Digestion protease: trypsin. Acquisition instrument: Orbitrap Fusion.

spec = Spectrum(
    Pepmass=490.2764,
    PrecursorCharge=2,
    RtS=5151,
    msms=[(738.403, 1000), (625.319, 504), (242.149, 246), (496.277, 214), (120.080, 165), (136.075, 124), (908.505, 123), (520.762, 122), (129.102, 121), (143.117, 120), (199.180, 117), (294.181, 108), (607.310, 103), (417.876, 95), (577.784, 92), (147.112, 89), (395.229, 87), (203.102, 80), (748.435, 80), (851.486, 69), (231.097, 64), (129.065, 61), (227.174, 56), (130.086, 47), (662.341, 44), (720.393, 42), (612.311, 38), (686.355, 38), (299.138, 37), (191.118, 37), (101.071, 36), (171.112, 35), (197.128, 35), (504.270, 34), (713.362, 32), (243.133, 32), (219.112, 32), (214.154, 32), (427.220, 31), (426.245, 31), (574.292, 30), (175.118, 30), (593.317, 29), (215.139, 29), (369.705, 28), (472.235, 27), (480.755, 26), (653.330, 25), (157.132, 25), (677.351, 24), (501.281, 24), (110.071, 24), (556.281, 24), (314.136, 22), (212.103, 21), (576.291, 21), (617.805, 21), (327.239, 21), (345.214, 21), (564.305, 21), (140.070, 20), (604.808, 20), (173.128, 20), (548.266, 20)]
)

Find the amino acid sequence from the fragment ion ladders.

Precursor (2+) at m/z 490.2764: neutral mass 978.538 Da.

y ladder as read from the C-terminus, with water plus a proton (19.018) as the base:
y1 147.112: +128.094 = K
y2 294.181: +147.069 = F
y3 395.229: +101.048 = T
y4 496.277: +101.048 = T
y5 625.319: +129.042 = E
y6 738.403: +113.084 = L/I
y7 851.486: +113.083 = L/I
y8 908.505: +57.019 = G
MH+ minus the last y ion: 71.04 = A

Start at 1.007 (a proton) and follow the b series from the N-terminus:
b(n) 129.065: +128.058 = perhaps Q, or A + G (order unknown)
b(n) 242.149: +113.084 = L/I

Peptide: AGILETTFK | calculated mass: 978.539 Da. The mass differences alone cannot distinguish L from I.

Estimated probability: 0.99
Annotation:
- a2+, 101.071
- immonium F, 120.080
- b2+, 129.065
- y1-H2O+, 129.102
- y1-NH3+, 130.086
- int GI-CO, 143.117
- y1+, 147.112
- int GI, 171.112
- int IL-CO, 199.180
- int TT, 203.102
- a3+, 214.154
- int LE-CO, 215.139
- int IL, 227.174
- int ET, 231.097
- b3+, 242.149
- int LE, 243.133
- y2+, 294.181
- y6++, 369.705
- y3+, 395.229
- y7++, 426.245
- y4+, 496.277
- y5-H2O+, 607.310
- y5+, 625.319
- y6-H2O+, 720.393
- y6+, 738.403
- y7+, 851.486
- y8+, 908.505